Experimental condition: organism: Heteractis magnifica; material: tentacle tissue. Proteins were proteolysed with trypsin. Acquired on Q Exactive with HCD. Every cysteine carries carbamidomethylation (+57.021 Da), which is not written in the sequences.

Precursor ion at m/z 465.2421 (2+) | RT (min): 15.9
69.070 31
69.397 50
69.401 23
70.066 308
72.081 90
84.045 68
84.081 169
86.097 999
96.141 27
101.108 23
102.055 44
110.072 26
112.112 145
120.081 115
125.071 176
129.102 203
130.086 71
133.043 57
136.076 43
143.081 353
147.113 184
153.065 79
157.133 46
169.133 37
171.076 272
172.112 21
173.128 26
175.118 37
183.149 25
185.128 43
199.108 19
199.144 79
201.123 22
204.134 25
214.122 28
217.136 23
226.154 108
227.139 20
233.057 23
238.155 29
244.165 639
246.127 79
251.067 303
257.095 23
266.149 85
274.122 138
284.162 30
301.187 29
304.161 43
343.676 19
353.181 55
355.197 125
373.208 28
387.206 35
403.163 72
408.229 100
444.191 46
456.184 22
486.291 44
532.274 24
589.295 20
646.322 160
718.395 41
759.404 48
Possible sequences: {"[+26.0157]-GSICLEPK": "85%"}
Modified residues: an acetaldehyde adduct on the N-terminus; Calculated monoisotopic mass: 928.4688 Da; Error: +0.9 ppm; Bonds covered: 7 of 7
Ions assigned:
  147.113 y1
  244.165 y2
  373.208 y3
  486.291 y4
  646.322 y5
  759.404 y6
  84.045 b1
  171.076 b2
  284.162 b3
  444.191 b4
  129.102 y1-H2O
  130.086 y1-NH3
  226.154 y2-H2O
  227.139 y2-NH3
  355.197 y3-H2O
  153.065 b2-H2O
  266.149 b3-H2O
  143.081 a2
  173.128 int(SI-CO)
  201.123 int(SI)
  246.127 int(IC-CO)
  274.122 int(IC)
  387.206 int(ICL)
  403.163 int(CLE)
  70.066 imm. P
  84.081 imm. K-NH3
  86.097 imm. L/I
  101.108 imm. K
  102.055 imm. E
  133.043 imm. C(cam)